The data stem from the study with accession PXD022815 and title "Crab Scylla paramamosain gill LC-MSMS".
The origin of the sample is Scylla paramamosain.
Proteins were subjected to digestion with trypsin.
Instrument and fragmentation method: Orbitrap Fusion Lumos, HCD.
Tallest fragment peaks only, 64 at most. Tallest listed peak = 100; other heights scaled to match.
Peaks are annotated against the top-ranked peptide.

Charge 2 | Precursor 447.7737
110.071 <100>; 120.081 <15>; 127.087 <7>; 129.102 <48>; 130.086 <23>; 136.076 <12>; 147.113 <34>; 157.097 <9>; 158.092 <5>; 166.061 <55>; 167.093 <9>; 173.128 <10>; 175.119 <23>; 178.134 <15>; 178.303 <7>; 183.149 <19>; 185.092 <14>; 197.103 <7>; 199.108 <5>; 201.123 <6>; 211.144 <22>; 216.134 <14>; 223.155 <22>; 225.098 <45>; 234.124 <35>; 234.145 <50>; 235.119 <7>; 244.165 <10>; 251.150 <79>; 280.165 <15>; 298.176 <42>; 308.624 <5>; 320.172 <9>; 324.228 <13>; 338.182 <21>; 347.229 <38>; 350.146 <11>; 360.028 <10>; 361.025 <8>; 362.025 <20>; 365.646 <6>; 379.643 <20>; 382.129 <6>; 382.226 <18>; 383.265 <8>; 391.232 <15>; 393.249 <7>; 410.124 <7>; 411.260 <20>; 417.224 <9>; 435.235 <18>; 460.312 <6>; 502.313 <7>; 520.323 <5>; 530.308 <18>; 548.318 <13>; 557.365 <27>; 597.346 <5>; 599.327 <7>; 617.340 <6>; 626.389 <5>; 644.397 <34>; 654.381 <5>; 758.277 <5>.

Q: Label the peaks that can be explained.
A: y1 +K 147.113, y2 +S 234.145, y3 +L 347.229, y4 +I 460.312, y5 +P 557.365, y6 +S 644.397, y7^2 +H 391.232, b2 +IH 251.150, b3 +S 338.182, b4 +P 435.235, b5 +I 548.318, y1-H2O 129.102, y1-NH3 130.086, y2-H2O 216.134, y6-H2O 626.389, y7-H2O^2 382.226, b3-H2O 320.172, b4-H2O 417.224, b5-H2O 530.308, a2 223.155, a5 520.323, SP-CO internal 157.097, LS-CO internal 173.128, PI-CO internal 183.149, SP internal 185.092, HS-CO internal 197.103, LS internal 201.123, PI internal 211.144, HS internal 225.098, SPI-H2O internal 280.165, SPI internal 298.176, PIL internal 324.228, SPIL internal 411.260, imm. H 110.071

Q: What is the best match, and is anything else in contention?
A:
  IHSPILSK	0.99